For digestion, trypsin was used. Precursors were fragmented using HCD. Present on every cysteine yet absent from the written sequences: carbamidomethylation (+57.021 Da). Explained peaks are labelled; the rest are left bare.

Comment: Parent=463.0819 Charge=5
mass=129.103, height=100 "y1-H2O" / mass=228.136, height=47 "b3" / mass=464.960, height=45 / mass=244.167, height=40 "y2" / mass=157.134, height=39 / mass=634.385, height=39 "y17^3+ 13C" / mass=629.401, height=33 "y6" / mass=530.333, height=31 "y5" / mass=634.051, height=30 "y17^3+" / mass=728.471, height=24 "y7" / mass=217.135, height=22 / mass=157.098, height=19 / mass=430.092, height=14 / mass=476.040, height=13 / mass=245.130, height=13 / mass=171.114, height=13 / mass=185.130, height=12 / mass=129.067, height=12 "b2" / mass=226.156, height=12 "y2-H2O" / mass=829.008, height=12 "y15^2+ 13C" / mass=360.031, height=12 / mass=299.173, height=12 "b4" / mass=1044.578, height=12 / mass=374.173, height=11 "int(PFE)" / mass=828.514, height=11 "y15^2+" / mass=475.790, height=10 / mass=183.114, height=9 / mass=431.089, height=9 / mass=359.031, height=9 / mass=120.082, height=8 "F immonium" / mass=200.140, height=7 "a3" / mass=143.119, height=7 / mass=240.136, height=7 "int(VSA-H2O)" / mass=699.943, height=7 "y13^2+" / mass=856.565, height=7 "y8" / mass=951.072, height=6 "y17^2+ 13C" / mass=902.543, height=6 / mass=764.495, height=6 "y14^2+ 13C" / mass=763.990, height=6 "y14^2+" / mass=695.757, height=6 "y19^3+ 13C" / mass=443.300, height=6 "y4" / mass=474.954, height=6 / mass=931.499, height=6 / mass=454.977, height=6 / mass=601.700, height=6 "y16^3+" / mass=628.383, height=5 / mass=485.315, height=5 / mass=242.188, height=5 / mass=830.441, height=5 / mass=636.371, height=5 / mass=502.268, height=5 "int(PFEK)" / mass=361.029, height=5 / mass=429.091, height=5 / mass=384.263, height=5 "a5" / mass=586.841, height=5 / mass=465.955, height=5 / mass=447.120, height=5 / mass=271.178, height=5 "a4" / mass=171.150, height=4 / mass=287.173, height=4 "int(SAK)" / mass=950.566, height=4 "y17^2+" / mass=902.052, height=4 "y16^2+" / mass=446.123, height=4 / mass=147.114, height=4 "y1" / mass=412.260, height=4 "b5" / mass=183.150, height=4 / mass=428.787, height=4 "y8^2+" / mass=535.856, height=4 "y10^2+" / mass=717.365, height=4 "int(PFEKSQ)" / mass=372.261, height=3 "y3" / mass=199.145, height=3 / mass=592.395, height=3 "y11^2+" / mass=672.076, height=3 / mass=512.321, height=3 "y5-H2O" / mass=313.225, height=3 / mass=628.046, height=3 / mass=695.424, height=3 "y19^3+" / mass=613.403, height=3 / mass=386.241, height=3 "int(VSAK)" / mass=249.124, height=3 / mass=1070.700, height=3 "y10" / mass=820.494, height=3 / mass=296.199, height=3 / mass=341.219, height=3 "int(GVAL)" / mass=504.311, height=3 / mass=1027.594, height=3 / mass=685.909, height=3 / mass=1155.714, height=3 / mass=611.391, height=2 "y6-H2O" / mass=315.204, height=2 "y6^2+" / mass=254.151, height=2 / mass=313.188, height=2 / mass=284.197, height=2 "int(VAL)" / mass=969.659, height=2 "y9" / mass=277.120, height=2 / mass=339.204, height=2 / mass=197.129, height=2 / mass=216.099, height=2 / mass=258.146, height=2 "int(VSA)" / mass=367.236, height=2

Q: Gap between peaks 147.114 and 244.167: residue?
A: The gap is 97.053, which matches proline (P), residue mass 97.053.

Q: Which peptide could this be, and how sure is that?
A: AGVALPFEKSQLTLKVVSAKPK
Certainty: firm, 99%
Alternative assignments: nothing close

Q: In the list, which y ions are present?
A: y1, y2, y3, y4, y5, y6, y7, y8, y9, y10, y11, y13, y14, y15, y16, y17 and y19.

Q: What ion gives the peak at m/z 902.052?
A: Peak m/z 902.052 -> y16^2+: the last 16 residues (FEKSQLTLKVVSAKPK), charge 2+.

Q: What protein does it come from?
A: NEDD4-like E3 ubiquitin-protein ligase WWP2 (WWP2, O00308), residues 9 to 30.